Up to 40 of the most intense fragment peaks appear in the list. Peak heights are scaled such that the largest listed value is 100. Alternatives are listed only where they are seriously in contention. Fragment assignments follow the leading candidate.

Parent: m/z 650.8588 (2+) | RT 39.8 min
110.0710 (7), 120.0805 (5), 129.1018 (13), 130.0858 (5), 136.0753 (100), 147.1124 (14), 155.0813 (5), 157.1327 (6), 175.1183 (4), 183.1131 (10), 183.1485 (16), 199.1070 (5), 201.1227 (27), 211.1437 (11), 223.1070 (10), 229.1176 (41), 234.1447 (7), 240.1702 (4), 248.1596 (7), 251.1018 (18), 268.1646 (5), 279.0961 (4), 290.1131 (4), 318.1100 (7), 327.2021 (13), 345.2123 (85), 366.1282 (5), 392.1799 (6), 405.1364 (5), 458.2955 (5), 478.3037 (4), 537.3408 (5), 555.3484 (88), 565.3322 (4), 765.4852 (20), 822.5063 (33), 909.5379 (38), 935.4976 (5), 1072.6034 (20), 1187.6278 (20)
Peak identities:
y1 +K: 147.1124
y2 +T: 248.1596
y3 +P: 345.2123
y4 +L: 458.2955
y5 +P: 555.3484
y7 +PI: 765.4852
y8 +G: 822.5063
y9 +S: 909.5379
y10 +Y: 1072.6034
y11 +D: 1187.6278
b2 +ID: 229.1176
b3 +Y: 392.1799
y1-H2O: 129.1018
y1-NH3: 130.0858
y3-H2O: 327.2021
y5-H2O: 537.3408
a2: 201.1227
internal GP: 155.0813
internal PI-CO: 183.1485
internal PT: 199.1070
internal PI: 211.1437
internal YS-CO: 223.1070
internal YS: 251.1018
internal GPI: 268.1646
internal DY: 279.0961
internal DYS: 366.1282
imm(Y): 136.0753
Rank 1: IDYSGPIPLPTK, almost certain
Modifications: none
Calculated mass: 1299.7075 Da
Mass error: -3.4 ppm
Bonds covered: 10 of 11
Neutral mass: 1299.703 Da
Residues whose order the peaks leave open: P6-I7

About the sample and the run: For digestion, trypsin was used. Recorded with HCD fragmentation (instrument: Orbitrap Exploris 480).